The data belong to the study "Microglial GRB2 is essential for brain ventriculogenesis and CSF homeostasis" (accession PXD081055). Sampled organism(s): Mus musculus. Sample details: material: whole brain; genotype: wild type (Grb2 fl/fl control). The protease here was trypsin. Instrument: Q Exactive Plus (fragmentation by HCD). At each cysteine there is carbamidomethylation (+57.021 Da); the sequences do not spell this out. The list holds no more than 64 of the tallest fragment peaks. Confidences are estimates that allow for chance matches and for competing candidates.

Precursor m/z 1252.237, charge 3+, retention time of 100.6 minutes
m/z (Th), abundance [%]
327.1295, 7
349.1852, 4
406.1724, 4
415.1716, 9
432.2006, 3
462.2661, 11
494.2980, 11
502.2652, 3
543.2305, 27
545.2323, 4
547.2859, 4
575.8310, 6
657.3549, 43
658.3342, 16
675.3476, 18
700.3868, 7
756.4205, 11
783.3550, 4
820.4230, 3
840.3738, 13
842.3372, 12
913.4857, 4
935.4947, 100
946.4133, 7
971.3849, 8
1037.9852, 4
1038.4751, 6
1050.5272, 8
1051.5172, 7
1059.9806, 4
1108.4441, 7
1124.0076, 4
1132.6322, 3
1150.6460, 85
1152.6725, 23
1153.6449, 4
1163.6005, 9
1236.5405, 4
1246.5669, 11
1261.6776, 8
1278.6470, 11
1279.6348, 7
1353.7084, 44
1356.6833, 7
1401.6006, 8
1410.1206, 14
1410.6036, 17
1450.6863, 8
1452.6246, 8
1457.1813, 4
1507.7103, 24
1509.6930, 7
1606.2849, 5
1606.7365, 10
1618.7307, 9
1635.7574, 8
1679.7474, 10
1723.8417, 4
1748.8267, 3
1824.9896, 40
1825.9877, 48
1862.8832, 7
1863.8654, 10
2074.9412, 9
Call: HGGYQPSDEHKTDLNPDNLQGGDDLDPNYVLSSR picked at isotope +1 [75%]; alternatively HGGYQPSDEHKTDLNPDN(deam)LQGGDDLDPNYVLSSR [15%]
A deamidated peptide is hard to tell from a heavier isotope of the unmodified one.
From protein: Creatine kinase B-type (Ckb, Q04447)
Protein's organism: Mus musculus
Observed mass: 3753.689 Da (M+1 peak)
What each peak is for the leading candidate: y3 (349.1852), y4 (462.2661), y8 (935.4947), y9 (1050.5272), y10 (1163.6005), y11 (1278.6470), y13 (1450.6863), y14 (1507.7103), y15 (1635.7574), y16 (1748.8267), y17 (1862.8832), y19 (2074.9412), y19 2+ (1037.9852), b4 (415.1716), b5 (543.2305), b8 (842.3372), b9 (971.3849), b10 (1108.4441), b11 (1236.5405), b13 (1452.6246), b14 2+ (783.3550), b15 (1679.7474), b15 2+ (840.3738), b17 2+ (946.4133), b19 2+ (1059.9806), b20 2+ (1124.0076), b26 2+ (1410.1206), y7-H2O (820.4230), y15-NH3 (1618.7307), b26-NH3 2+ (1401.6006), int NPD (327.1295), int GGYQ (406.1724)